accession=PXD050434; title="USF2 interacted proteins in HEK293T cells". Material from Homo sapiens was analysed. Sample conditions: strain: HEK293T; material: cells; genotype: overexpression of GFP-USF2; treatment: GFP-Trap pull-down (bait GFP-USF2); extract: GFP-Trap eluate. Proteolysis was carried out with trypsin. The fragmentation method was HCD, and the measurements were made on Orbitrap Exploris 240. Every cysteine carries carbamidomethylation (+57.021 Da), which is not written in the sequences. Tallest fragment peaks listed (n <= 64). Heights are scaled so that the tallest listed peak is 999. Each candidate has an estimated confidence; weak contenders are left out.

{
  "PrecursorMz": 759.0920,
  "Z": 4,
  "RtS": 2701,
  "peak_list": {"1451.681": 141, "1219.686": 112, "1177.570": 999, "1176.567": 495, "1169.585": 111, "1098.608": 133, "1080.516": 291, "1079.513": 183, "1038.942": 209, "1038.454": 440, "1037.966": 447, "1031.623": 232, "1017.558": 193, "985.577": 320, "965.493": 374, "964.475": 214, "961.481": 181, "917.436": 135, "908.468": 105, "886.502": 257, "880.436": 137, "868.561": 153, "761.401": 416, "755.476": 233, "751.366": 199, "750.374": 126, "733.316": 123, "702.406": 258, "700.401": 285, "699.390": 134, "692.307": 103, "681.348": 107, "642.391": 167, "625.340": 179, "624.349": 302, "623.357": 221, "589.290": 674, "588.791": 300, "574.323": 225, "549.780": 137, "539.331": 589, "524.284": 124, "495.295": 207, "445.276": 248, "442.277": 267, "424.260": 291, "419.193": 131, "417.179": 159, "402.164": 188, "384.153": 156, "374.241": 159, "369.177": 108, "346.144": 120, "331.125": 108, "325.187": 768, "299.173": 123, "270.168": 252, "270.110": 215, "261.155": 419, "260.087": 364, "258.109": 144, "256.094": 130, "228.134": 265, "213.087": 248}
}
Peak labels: {"y4": 442.277, "y5 +P": 539.331, "y5(2+)": 270.168, "y6 +Y": 702.406, "y18(2+)": 1037.966, "y18(3+)": 692.307, "b3 +SGD": 260.087, "b4 +A": 331.125, "b5 +A": 402.164, "b5-H2O": 384.153, "b15-H2O": 1451.681}
Possible peptides:
- SGDAAIVDMVPGKPMCVESFSDYPPLGR with a calcium ion in place of two protons (+37.947 Da); the site is not settled (40%)